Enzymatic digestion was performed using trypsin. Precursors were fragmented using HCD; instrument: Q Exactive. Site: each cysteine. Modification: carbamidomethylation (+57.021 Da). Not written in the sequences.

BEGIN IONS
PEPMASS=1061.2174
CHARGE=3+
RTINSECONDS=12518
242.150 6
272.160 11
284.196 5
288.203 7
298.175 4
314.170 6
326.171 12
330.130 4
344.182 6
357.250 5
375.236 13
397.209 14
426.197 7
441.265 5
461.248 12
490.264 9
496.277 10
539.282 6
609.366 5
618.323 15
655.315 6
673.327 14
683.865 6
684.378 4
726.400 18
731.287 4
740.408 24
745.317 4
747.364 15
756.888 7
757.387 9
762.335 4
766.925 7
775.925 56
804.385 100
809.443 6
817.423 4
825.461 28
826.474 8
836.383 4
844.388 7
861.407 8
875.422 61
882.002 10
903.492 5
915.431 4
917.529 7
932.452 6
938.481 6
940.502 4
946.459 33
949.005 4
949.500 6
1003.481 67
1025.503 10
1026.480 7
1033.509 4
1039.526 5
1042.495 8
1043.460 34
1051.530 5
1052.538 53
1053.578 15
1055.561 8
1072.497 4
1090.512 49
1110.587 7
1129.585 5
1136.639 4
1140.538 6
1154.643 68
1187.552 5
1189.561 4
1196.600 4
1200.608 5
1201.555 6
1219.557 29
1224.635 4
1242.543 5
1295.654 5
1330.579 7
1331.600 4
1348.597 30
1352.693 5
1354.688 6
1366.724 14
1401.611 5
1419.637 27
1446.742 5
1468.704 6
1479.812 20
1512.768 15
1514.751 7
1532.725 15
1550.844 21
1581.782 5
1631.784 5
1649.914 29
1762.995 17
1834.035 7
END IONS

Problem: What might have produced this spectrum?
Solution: VVLEVLDRETPDIAVLAEESGAAGEQDSLR [99%]

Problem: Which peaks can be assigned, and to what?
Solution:
IAV internal 284.196
y2 288.203
LAE internal 314.170
PDI internal 326.171
AEE internal 330.130
y3 375.236
PDIA internal 397.209
y4 490.264
PDIAV internal 496.277
PDIAVL internal 609.366
y5 618.323
b12^2 683.865
b13^2 740.408
y6 747.364
b14-H2O^2 766.925
b14^2 775.925
y7 804.385
b15^2 825.461
y8 875.422
b16^2 882.002
b17^2 917.529
y9 946.459
y10 1003.481
y11-H2O 1072.497
y11 1090.512
b10-H2O 1136.639
b10 1154.643
y12-H2O 1201.555
y12 1219.557
y13-H2O 1330.579
y13 1348.597
b12 1366.724
y14 1419.637
b13 1479.812
y15 1532.725
b14 1550.844
y16 1631.784
b15 1649.914
b16 1762.995
b17 1834.035

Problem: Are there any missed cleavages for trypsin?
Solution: Missed cleavages: 1; C-terminal to R8.

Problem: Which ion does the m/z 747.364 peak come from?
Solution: m/z 747.364 is y6: the last 6 residues (EQDSLR), charge 1+.

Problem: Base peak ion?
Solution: You are looking at y7 at m/z 804.385, which corresponds to the last 7 residues (GEQDSLR), charge 1+.